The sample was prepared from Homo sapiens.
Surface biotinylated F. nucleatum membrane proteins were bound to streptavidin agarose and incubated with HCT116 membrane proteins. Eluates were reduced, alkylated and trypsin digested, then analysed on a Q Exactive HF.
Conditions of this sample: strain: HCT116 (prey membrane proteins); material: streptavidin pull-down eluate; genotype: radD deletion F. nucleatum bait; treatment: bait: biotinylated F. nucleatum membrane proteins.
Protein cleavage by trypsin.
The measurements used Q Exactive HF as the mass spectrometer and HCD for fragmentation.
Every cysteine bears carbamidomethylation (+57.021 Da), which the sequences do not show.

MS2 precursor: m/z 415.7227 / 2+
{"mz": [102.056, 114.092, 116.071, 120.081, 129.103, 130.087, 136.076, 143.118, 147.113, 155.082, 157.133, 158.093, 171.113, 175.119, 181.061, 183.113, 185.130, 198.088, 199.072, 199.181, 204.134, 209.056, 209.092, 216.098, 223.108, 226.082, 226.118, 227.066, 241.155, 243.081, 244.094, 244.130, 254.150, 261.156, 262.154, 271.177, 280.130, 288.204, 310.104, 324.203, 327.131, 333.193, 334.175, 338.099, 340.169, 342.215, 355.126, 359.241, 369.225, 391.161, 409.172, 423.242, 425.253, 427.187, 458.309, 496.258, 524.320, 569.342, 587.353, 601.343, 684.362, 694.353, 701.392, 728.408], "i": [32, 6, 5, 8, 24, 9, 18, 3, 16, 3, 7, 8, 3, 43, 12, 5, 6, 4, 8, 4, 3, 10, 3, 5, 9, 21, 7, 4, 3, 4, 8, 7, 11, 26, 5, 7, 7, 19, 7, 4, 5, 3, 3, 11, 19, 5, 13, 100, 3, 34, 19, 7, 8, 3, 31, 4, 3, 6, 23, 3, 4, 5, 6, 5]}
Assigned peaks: y1 175.119 | y2 288.204 | y5 587.353 | y6 701.392 | b2 244.094 | y1-NH3 158.093 | y2-NH3 271.177 | y5-H2O 569.342 | y6-NH3 684.362 | b2-H2O 226.082 | b2-NH3 227.066 | a1 102.056 | a2 216.098
Rank 1: ENADIIR (confidence 0.70)